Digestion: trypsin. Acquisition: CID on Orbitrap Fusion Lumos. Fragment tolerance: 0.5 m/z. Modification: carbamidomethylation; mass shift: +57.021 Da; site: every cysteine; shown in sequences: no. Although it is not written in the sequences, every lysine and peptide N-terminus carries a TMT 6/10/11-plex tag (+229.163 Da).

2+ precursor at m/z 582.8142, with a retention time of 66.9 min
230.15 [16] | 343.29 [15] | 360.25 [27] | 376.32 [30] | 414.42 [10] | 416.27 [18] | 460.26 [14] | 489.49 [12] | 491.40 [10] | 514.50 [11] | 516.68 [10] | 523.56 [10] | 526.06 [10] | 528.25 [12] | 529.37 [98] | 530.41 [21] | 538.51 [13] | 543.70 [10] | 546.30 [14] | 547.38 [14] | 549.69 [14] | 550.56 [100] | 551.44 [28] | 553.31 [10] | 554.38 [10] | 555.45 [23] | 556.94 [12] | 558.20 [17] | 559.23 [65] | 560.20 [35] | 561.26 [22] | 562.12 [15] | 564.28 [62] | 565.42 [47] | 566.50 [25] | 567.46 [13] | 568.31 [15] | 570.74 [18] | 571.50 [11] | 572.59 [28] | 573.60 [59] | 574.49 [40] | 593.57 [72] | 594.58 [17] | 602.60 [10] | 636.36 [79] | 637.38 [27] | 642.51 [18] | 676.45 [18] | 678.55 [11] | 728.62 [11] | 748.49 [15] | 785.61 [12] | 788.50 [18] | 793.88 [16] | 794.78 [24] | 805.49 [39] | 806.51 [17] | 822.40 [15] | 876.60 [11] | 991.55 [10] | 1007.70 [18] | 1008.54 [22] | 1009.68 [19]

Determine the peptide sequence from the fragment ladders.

For precursor m/z 582.8142 and charge 2+: neutral mass 1163.614 Da.

y ladder from the C-terminus, baseline water + proton = 19.018:
y ion 360.25: +341.23 = a gap (residues unknown)
y ion 636.36: +276.11 = possibly E + F, or E + M(+15.99), or L/I + Y (order not shown)
y ion 822.40: +186.04 = possibly W, or A + D, or E + G, or S + V (order not shown)
Difference between MH+ and the last y ion: 342.22 = L/I with the terminal +229.16

b ladder, starting at 1.007 for a proton, read from the N-terminus:
b1 343.29: +342.28 = L/I with the terminal +229.16
b2 414.42: +71.13 = A
b3 529.37: +114.95 = D
b4 676.45: +147.08 = F
b5 805.49: +129.04 = E
b6 876.60: +71.11 = A
Beyond the last b ion, up to the whole peptide (MH+, less water): 270.01 = possibly N + R (order not shown)

Sequence with mass gaps: LADFEA[270.01 Da]. L is written for L/I.

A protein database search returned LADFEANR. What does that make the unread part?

270.01 = NR (calculated 270.144)
The peptide's calculated mass is 1163.614 Da.

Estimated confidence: 99%
Matched peaks:
ion	m/z
b1	343.29
y3	360.25
y6^2+	376.32
b2	414.42
b3	529.37
b3 isotope	530.41
precursor-18^2+	573.60
y5	636.36
y5 isotope	637.38
b4	676.45
b5	805.49
b5 isotope	806.51
y7	822.40
b6	876.60